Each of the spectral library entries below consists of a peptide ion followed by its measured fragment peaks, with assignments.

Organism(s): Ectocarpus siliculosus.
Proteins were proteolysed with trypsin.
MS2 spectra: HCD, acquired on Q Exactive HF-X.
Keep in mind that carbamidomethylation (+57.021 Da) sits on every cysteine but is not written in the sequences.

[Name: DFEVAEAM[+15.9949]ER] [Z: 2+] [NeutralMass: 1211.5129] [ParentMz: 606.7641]
(84.05, 8) <imm(E-18)>
(84.08, 15)
(86.10, 46)
(101.07, 6)
(102.06, 14) <imm(E)>
(110.07, 15)
(120.08, 35) <imm(F)>
(123.12, 4)
(129.10, 43)
(130.09, 9)
(136.08, 35)
(143.12, 5) <internal VA-28>
(147.11, 16)
(157.10, 4)
(159.08, 5)
(169.13, 5)
(171.11, 7) <internal VA>
(173.09, 4) <internal AE-28>
(173.13, 5)
(175.09, 4)
(175.12, 23) <y1>
(183.11, 5)
(183.15, 3)
(185.09, 4)
(185.17, 4)
(187.07, 4)
(197.13, 4)
(199.11, 4)
(199.18, 4)
(201.09, 6) <internal AE>
(201.12, 14) <internal EV-28>
(202.11, 5)
(217.10, 4)
(229.12, 5) <internal EV>
(235.11, 100) <a2>
(235.14, 5)
(240.14, 4)
(263.10, 58) <b2>
(277.12, 5) <internal FE>
(279.10, 5)
(283.14, 15)
(296.13, 4)
(311.14, 8)
(392.15, 44) <b3>
(451.20, 4) <y3>
(458.24, 6) <y4-64>
(479.25, 4)
(482.26, 3)
(491.22, 4) <b4>
(495.31, 4)
(522.23, 16) <y4>
(578.33, 7)
(587.27, 8)
(588.29, 4)
(589.31, 4)
(635.34, 4)
(651.28, 18) <y5>
(658.32, 28) <y6-64>
(722.31, 42) <y6>
(741.38, 5)
(757.39, 17) <y7-64>
(821.38, 21) <y7>
(886.43, 9) <y8-64>
(950.43, 10) <y8>
How sure: 0.99